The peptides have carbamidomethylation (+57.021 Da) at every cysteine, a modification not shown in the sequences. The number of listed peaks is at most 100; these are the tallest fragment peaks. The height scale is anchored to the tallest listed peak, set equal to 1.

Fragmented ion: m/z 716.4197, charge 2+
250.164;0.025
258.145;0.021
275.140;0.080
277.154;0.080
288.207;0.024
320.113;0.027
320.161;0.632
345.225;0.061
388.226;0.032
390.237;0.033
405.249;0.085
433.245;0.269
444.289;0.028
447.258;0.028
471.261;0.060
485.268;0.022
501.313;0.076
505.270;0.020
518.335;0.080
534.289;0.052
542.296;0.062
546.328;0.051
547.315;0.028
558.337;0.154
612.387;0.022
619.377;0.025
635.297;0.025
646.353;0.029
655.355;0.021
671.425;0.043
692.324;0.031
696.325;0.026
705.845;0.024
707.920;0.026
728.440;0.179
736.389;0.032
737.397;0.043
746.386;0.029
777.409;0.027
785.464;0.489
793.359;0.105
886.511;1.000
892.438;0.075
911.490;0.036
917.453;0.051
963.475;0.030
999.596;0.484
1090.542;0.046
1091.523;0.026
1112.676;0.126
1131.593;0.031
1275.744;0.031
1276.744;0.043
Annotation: 288.207 [y2], 345.225 [y3], 444.289 [y4], 501.313 [y5], 558.337 [y6], 671.425 [y7], 728.440 [y8], 785.464 [y9], 886.511 [y10], 999.596 [y11], 1112.676 [y12], 1275.744 [y13], 320.161 [b3], 433.245 [b4], 546.328 [b5], 405.249 [a4], 518.335 [a5], 277.154 [int. YL], 390.237 [int. YLI], 1276.744 [y13 M+1]
Ranked matches: {"GVYLITGGLGGVGLR": "99%"}
Modifications: none; Elemental formula: C65H110N18O18; Calculated monoisotopic mass: 1430.8245 Da; Error: +0.2 ppm; Bonds covered: 12 of 14; Species: Myxococcus xanthus; Neutral mass: 1430.825 Da; Residues the ladder does not order: G1-V2, L14-R15

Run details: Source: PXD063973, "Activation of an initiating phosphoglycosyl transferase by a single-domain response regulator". Taxon: Myxococcus xanthus DK 1622. Proteolysis was carried out with trypsin. MS/MS on Orbitrap Exploris 480, fragmentation by HCD.